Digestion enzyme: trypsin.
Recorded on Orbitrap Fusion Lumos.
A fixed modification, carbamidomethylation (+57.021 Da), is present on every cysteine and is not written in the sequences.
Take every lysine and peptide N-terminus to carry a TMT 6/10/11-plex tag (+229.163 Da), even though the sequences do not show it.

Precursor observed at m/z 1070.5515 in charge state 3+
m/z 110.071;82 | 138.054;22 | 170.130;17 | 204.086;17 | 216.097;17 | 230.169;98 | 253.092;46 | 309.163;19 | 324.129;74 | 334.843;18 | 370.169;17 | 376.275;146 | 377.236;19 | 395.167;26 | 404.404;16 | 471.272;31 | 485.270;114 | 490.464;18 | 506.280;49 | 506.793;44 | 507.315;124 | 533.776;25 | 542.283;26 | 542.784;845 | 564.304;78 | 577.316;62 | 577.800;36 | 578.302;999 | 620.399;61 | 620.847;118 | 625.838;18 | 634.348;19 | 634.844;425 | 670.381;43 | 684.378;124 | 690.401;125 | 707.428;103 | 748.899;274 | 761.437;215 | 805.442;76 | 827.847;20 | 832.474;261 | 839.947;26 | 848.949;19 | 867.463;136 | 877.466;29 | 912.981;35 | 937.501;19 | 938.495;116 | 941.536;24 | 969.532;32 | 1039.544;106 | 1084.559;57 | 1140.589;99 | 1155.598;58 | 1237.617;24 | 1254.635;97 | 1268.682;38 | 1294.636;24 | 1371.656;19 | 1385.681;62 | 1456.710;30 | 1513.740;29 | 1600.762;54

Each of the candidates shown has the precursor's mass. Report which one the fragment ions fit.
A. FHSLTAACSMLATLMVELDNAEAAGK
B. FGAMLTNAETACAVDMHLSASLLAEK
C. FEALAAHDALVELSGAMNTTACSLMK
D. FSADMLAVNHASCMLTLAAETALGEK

C - FEALAAHDALVELSGAMNTTACSLMK. b and y ions that find a matching peak: 3 for A, 3 for B, 33 for C and 2 for D.

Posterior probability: 99%
Matched peaks: 376.275 -> y1; 507.315 -> y2; 620.399 -> y3; 707.428 -> y4; 867.463 -> y5; 938.495 -> y6; 1039.544 -> y7; 1140.589 -> y8; 1254.635 -> y9; 1385.681 -> y10; 1456.710 -> y11; 1513.740 -> y12; 1600.762 -> y13; 377.236 -> b1; 506.280 -> b2; 577.316 -> b3; 690.401 -> b4; 761.437 -> b5; 832.474 -> b6; 969.532 -> b7; 485.270 -> b7^2+; 1084.559 -> b8; 542.784 -> b8^2+; 1155.598 -> b9; 578.302 -> b9^2+; 1268.682 -> b10; 634.844 -> b10^2+; 684.378 -> b11^2+; 748.899 -> b12^2+; 805.442 -> b13^2+; 848.949 -> b14^2+; 877.466 -> b15^2+; 912.981 -> b16^2+; 1237.617 -> y9-NH3; 533.776 -> b8-H2O^2+; 625.838 -> b10-H2O^2+; 839.947 -> b14-H2O^2+; 941.536 -> a7; 216.097 -> int. NT; 253.092 -> int. HD; 324.129 -> int. AHD; 395.167 -> int. AAHD; 110.071 -> imm H; 230.169 -> cleaved tag